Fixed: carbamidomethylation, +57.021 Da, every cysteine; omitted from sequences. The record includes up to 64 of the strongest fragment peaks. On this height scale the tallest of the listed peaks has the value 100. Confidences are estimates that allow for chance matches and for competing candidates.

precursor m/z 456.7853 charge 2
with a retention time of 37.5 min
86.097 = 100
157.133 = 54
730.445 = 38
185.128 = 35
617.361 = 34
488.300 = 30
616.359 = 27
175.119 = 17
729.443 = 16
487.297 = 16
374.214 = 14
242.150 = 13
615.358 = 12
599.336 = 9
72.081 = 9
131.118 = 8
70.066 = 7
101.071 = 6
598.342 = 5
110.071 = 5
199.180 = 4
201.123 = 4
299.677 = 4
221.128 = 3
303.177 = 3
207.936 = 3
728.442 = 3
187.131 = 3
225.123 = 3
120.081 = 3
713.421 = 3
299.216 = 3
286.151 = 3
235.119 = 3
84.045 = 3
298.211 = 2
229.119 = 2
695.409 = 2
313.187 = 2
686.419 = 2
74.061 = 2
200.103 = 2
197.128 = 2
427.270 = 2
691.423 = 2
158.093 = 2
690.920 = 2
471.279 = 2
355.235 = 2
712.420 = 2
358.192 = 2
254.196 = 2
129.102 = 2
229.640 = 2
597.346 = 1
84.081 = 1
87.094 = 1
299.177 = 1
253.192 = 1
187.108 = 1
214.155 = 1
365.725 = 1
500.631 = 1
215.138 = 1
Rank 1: ALLQLAQR (confident, 99%)
PTMs: none | Chemical formula: C40H73N13O11 | Calculated monoisotopic mass: 911.5553 Da | Intensity explained: 52% | Backbone bonds with an ion: 6 of 7 | Order not fixed by the main ion series: A1-L2
Assigned peaks: imm(Q-17) (84.045), imm(L/I) (86.097), imm(Q) (101.071), a2 (157.133), y1-17 (158.093), y1 (175.119), b2 (185.128), internal AQ (200.103), internal LQ-28 (214.155), internal LQ (242.150), y2-17 (286.151), b3 (298.211), y2 (303.177), internal QLA (313.187), internal LLQ (355.235), y3 (374.214), y4 (487.297), y5 (615.358), y6 (728.442)

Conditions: Source species: Amycolatopsis mediterranei S699. Conditions of this sample: material: cells. Cleaved with trypsin. Data acquired on Q Exactive.